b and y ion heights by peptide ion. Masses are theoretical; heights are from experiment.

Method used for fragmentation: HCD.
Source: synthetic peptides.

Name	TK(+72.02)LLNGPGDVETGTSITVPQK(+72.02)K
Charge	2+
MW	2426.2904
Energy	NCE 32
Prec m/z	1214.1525
572.340:1.00 = y(4)+
302.171:0.29 = b(2)+
415.255:0.21 = b(3)+
1360.732:0.08 = y(12)+
347.229:0.08 = y(2)+
699.404:0.07 = b(6)+
772.456:0.07 = y(6)+
528.339:0.07 = b(4)+
1785.923:0.06 = y(17)+
671.409:0.06 = y(5)+
1899.966:0.05 = y(18)+
1196.616:0.04 = b(11)+
1231.689:0.04 = y(11)+
1130.642:0.04 = y(10)+
893.465:0.03 = y(17)++
147.113:0.03 = y(1)+
475.287:0.03 = y(3)+
972.572:0.02 = y(8)+
1067.573:0.02 = b(10)+
968.505:0.01 = b(9)+
864.954:0.01 = y(16)++
642.382:0.01 = b(5)+
1354.685:0.01 = b(13)+
1163.629:0.01 = y(21)++
885.540:0.01 = y(7)+
1574.827:0.01 = y(14)+
1728.901:0.01 = y(16)+
//

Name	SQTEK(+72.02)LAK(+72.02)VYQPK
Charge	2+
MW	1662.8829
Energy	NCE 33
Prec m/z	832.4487
244.166:1.00 = y(2)+
905.509:0.82 = y(7)+
1018.593:0.60 = y(8)+
216.098:0.59 = b(2)+
535.287:0.46 = y(4)+
1218.709:0.44 = y(9)+
834.472:0.36 = y(6)+
634.356:0.35 = y(5)+
1448.800:0.27 = y(11)+
147.113:0.22 = y(1)+
317.146:0.21 = b(3)+
1347.752:0.19 = y(10)+
372.224:0.16 = y(3)+
646.304:0.11 = b(5)+
446.188:0.10 = b(4)+
759.388:0.06 = b(6)+
759.396:0.06 = b(12)++
830.425:0.05 = b(7)+
1030.542:0.04 = b(8)+
//

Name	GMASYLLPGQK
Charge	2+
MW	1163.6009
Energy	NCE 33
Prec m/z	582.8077
429.246:1.00 = y(4)+
189.069:0.34 = b(2)+
147.113:0.24 = y(1)+
542.330:0.23 = y(5)+
655.414:0.18 = y(6)+
976.546:0.15 = y(9)+
905.509:0.14 = y(8)+
332.193:0.08 = y(3)+
260.106:0.05 = b(3)+
275.171:0.03 = y(2)+
347.138:0.03 = b(4)+
//

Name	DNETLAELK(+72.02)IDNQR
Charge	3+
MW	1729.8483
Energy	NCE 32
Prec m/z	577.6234
645.331:1.00 = y(5)+
532.247:0.63 = y(4)+
845.448:0.35 = y(6)+
417.220:0.29 = y(3)+
230.077:0.28 = b(2)+
175.119:0.15 = y(1)+
958.532:0.14 = y(7)+
773.331:0.09 = b(7)+
303.178:0.08 = y(2)+
359.120:0.07 = b(3)+
644.289:0.07 = b(6)+
479.769:0.07 = y(7)++
1158.611:0.07 = y(9)+
423.227:0.06 = y(6)++
460.167:0.06 = b(4)+
573.251:0.06 = b(5)+
1087.574:0.05 = y(8)+
886.415:0.03 = b(8)+
323.169:0.03 = y(5)++
1086.531:0.02 = b(9)+
266.627:0.01 = y(4)++
579.809:0.01 = y(9)++
1271.695:0.01 = y(10)+
//

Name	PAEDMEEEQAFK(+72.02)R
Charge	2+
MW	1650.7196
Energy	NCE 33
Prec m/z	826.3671
1108.527:1.00 = y(8)+
979.484:0.96 = y(7)+
413.167:0.91 = b(4)+
169.097:0.90 = b(2)+
1483.637:0.82 = y(11)+
1239.567:0.79 = y(9)+
1354.594:0.79 = y(10)+
850.442:0.70 = y(6)+
175.119:0.69 = y(1)+
298.140:0.61 = b(3)+
1554.674:0.56 = y(12)+
721.399:0.51 = y(5)+
593.341:0.45 = y(4)+
522.303:0.27 = y(3)+
375.235:0.23 = y(2)+
802.292:0.14 = b(7)+
673.250:0.12 = b(6)+
544.207:0.11 = b(5)+
1130.431:0.09 = b(10)+
//

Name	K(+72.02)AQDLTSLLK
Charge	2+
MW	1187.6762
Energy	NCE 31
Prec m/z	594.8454
272.160:1.00 = b(2)+
147.113:0.90 = y(1)+
917.530:0.66 = y(8)+
789.472:0.48 = y(7)+
561.361:0.42 = y(5)+
729.378:0.41 = b(6)+
400.219:0.36 = b(3)+
260.197:0.28 = y(2)+
460.313:0.19 = y(4)+
988.567:0.18 = y(9)+
515.246:0.17 = b(4)+
674.445:0.16 = y(6)+
373.281:0.16 = y(3)+
628.330:0.04 = b(5)+
365.193:0.01 = b(6)++
//

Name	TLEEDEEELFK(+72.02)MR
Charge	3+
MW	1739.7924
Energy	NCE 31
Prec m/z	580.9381
215.139:1.00 = b(2)+
653.344:0.84 = y(4)+
175.119:0.60 = y(1)+
506.276:0.41 = y(3)+
306.159:0.28 = y(2)+
766.428:0.13 = y(5)+
895.471:0.12 = y(6)+
327.176:0.12 = y(4)++
588.251:0.10 = b(5)+
975.379:0.09 = b(8)+
846.336:0.09 = b(7)+
383.718:0.04 = y(5)++
344.182:0.03 = b(3)+
717.294:0.03 = b(6)+
1024.513:0.02 = y(7)+
1235.531:0.01 = b(10)+
//

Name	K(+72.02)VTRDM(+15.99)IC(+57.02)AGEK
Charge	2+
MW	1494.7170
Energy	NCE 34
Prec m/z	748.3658
333.177:1.00 = y(3)+
147.113:0.99 = y(1)+
1220.576:0.35 = b(10)+
276.155:0.28 = y(2)+
932.487:0.11 = b(7)+
819.403:0.09 = b(6)+
//